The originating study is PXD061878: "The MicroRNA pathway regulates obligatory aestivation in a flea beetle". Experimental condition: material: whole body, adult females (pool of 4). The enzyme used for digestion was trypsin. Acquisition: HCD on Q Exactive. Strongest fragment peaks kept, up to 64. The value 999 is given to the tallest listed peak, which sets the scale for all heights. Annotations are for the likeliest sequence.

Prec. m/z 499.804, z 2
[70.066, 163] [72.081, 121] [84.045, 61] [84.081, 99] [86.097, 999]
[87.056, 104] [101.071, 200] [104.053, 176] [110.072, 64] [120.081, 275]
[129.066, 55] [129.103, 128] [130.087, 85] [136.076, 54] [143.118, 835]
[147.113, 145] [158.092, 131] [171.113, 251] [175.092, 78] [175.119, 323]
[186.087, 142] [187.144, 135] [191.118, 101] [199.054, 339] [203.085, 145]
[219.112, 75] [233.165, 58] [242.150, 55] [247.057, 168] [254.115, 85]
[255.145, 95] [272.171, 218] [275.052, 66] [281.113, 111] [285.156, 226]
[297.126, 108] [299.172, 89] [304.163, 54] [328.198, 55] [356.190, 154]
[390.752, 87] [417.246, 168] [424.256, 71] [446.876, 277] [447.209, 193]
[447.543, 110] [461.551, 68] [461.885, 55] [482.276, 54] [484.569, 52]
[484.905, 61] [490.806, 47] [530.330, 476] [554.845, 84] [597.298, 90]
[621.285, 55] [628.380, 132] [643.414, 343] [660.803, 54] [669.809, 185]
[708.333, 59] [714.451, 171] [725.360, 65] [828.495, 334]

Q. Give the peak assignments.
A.
y1	175.119
y2	304.163
y3	417.246
y4	530.330
y5	643.414
y6	714.451
y7	828.495
b2	171.113
b3	285.156
b4	356.190
y1-NH3	158.092
a2	143.118
a4	328.198
internal NA	186.087
internal INA	299.172
immonium E-H2O	84.045
immonium L/I	86.097
immonium N	87.056

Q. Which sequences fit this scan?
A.
#1 GINAILLER [99%]

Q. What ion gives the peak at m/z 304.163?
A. m/z 304.163 is y2: the last 2 residues (ER), charge 1+.

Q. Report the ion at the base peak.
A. That's immonium L/I at m/z 86.097, in other words the immonium ion of leucine or isoleucine.